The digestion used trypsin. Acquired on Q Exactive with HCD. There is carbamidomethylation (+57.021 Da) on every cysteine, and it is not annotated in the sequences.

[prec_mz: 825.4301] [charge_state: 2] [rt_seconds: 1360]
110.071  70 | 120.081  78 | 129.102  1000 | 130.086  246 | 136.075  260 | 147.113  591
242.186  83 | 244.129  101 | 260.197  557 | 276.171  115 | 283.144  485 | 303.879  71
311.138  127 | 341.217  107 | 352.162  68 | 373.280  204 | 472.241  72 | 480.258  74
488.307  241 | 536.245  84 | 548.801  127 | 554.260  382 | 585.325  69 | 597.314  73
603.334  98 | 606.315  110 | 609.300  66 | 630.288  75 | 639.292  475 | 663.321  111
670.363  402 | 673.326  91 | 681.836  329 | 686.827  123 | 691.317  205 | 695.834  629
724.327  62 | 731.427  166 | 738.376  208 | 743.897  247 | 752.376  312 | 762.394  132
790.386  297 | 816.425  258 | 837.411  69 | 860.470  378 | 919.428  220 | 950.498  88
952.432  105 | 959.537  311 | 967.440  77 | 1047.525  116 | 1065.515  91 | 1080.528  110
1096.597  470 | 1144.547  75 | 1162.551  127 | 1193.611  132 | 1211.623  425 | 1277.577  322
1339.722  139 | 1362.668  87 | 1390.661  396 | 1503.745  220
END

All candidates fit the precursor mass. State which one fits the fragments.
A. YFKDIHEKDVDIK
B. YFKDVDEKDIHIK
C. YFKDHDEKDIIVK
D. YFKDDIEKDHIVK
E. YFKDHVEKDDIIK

E, sequence YFKDHVEKDDIIK. Matched b and y ions per candidate: 15 for A, 15 for B, 14 for C, 12 for D and 28 for E.

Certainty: 99%
Matched peaks: 129.102: y(1)-H2O; 695.834: b(11)^2; 147.113: y(1); 260.197: y(2); 283.144: a(2); 639.292: b(10)^2; 1096.597: y(9); 1211.623: y(10); 670.363: y(11)^2; 1390.661: b(11); 554.260: b(4); 860.470: y(7); 1277.577: b(10); 752.376: b(12)^2; 959.537: y(8); 790.386: b(6); 136.075: imm. Y; 816.425: parent-H2O^2; 743.897: y(12)^2; 130.086: y(1)-NH3; 488.307: y(4); 919.428: b(7); 1503.745: b(12); 691.317: b(5); 373.280: y(3); 731.427: y(6); 1339.722: y(11); 1193.611: y(10)-H2O; 762.394: a(6); 548.801: y(9)^2; 1162.551: b(9); 311.138: b(2); 686.827: b(11)-H2O^2; 1047.525: b(8); 276.171: internal-FK; 663.321: a(5); 606.315: y(10)^2; 244.129: internal-KD; 603.334: y(5); 1362.668: a(11); 536.245: b(4)-H2O; 242.186: y(2)-H2O; 120.081: imm. F; 630.288: b(10)-H2O^2; 1144.547: b(9)-H2O; 480.258: internal-KDHV; 597.314: y(10)-H2O^2; 472.241: internal-VEKD; 110.071: imm. H; 585.325: y(5)-H2O; 352.162: internal-DHV